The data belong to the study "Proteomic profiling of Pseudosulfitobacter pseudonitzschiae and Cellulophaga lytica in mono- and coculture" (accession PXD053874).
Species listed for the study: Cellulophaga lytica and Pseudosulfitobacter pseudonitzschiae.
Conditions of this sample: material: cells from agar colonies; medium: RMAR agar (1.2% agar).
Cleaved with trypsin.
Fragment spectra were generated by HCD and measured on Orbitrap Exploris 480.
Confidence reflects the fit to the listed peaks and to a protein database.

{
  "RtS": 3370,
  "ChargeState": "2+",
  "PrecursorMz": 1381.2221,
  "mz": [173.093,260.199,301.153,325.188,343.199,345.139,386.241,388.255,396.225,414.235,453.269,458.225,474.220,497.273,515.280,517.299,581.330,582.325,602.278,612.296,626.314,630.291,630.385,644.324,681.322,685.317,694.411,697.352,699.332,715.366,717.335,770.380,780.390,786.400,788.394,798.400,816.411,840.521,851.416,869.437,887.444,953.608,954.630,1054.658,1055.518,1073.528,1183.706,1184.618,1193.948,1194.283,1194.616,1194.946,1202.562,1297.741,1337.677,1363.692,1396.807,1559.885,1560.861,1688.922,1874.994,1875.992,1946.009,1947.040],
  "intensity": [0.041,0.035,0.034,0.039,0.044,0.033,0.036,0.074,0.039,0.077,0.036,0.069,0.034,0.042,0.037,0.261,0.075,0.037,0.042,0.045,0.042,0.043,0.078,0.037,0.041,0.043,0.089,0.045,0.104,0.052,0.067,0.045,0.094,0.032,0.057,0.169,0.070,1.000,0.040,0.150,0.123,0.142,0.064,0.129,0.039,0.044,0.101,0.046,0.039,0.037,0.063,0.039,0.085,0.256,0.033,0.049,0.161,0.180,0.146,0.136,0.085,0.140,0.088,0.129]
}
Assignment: TALGATDSVAWEYVNETLPLIEQLK (confident, 99%)
Chemical formula: C125H197N29O41
Theoretical neutral mass: 2760.4222 Da
Precursor mass error: +2.7 ppm
Intensity explained: 76%
Protein: tRNA/rRNA methyltransferase (SpoU) (Celly_1929, F0RD51)
Residues: 70-94
Stretches of unproven order: T1-A2, L3-G4, D7-S8, P19-L20, L24-K25
Peak annotations: y2+ 260.199 | y3+ 388.255 | y4+ 517.299 | y5+ 630.385 | y7+ 840.521 | y8+ 953.608 | y9+ 1054.658 | y10+ 1183.706 | y11+ 1297.741 | y12+ 1396.807 | y13+ 1559.885 | y14+ 1688.922 | y15+ 1874.994 | y16+ 1946.009 | b2+ 173.093 | b4+ 343.199 | b5+ 414.235 | b6+ 515.280 | b8+ 717.335 | b9+ 816.411 | b10+ 887.444 | b11+ 1073.528 | b12+ 1202.562 | b4-H2O+ 325.188 | b5-H2O+ 396.225 | b6-H2O+ 497.273 | b7-H2O+ 612.296 | b8-H2O+ 699.332 | b9-H2O+ 798.400 | b10-H2O+ 869.437 | b11-H2O+ 1055.518 | a5+ 386.241 | int(NET) 345.139 | int(PLIE) 453.269 | int(NETL) 458.225 | int(PLIEQ) 581.330 | int(PLIEQL) 694.411 | y15+ 13C 1875.992